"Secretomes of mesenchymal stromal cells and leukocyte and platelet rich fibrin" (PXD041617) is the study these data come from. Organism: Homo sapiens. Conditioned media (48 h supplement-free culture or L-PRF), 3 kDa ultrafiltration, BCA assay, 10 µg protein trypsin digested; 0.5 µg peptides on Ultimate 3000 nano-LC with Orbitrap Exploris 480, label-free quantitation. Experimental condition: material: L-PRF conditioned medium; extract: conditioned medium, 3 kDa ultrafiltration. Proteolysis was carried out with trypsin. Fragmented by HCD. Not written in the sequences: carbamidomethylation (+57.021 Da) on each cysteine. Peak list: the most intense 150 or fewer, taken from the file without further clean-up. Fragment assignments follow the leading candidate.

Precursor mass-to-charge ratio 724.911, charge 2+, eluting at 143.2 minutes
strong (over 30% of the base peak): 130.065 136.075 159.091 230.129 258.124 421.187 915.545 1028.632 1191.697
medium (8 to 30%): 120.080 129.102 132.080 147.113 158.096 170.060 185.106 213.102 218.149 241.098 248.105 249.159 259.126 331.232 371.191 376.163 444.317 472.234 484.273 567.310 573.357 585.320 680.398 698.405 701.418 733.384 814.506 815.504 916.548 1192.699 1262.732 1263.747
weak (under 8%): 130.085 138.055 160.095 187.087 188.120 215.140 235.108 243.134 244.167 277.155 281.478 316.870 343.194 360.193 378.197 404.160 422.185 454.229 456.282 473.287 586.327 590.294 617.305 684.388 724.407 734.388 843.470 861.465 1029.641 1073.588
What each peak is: 147.113 is y1 +K, 218.149 is y2 +A, 331.232 is y3 +L, 444.317 is y4 +L, 573.357 is y5 +E, 701.418 is y6 +Q, 814.506 is y7 +I, 915.545 is y8 +T, 1028.632 is y9 +L, 1191.697 is y10 +Y, 1262.732 is y11 +A, 258.124 is b2 +WA, 421.187 is b3 +Y, 129.102 is y1-H2O, 130.085 is y1-NH3, 684.388 is y6-NH3, 617.305 is b5-H2O, 230.129 is a2, 215.140 is int. LT, 235.108 is int. AY, 243.134 is int. EL, 249.159 is int. YL-CO, 277.155 is int. YL, 343.194 is int. TIQ, 371.191 is int. IQE, 456.282 is int. LTIQ, 484.273 is int. IQEL, 136.075 is Imm-Y, 159.091 is Imm-W, 160.095 is Imm-W M+1, 259.126 is b2 M+1, 815.504 is y7 M+1, 916.548 is y8 M+1, 1029.641 is y9 M+1, 1192.699 is y10 M+1
Ranking:
1) WAYLTIQELLAK	0.99
Elemental formula: C70H109N15O18; Calculated mass: 1447.8075 Da; Matched intensity: 68%; Cleavages seen: 11 of 11; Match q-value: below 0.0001; From protein: Inter-alpha-trypsin inhibitor heavy chain H1 (ITIH1, P19827); Position in protein: 566-577; Species: Homo sapiens; Precursor neutral mass: 1447.807 Da